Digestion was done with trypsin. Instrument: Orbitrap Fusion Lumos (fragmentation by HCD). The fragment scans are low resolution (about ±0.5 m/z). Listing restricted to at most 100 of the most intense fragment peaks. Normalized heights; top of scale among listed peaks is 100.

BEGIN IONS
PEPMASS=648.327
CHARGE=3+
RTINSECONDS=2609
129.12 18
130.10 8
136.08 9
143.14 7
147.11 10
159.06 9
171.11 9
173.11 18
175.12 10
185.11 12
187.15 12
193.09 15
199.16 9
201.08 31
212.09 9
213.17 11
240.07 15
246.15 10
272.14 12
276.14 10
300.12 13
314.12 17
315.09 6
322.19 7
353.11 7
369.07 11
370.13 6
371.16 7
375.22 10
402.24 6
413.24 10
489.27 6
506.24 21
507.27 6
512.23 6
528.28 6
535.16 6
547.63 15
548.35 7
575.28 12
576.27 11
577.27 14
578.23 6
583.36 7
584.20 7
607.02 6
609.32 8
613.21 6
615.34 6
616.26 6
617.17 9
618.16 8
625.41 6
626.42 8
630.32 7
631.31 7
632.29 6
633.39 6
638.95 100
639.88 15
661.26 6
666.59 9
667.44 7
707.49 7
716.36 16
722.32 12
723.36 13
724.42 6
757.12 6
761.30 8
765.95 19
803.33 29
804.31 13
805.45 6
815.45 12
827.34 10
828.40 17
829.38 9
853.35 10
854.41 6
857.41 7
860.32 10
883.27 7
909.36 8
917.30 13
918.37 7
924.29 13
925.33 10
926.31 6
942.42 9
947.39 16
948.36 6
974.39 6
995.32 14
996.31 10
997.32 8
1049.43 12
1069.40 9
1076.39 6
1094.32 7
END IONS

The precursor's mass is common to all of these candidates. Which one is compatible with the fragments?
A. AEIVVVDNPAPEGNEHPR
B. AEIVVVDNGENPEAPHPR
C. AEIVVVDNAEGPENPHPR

Final answer: B, AEIVVVDNGENPEAPHPR.

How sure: firm, 99%
Matched peaks: 175.12 [y1+] | 272.14 [y2+] | 506.24 [y4+] | 577.27 [y5+] | 803.33 [y7+] | 402.24 [y7++] | 917.30 [y8+] | 609.32 [y11++] | 716.36 [y13++] | 765.95 [y14++] | 815.45 [y15++] | 201.08 [b2+] | 314.12 [b3+] | 413.24 [b4+] | 512.23 [b5+] | 827.34 [b16-H2O++] | 173.11 [a2+] | 583.36 [a6+] | 507.27 [y4+ M+1] | 578.23 [y5+ M+1] | 804.31 [y7+ M+1] | 918.37 [y8+ M+1]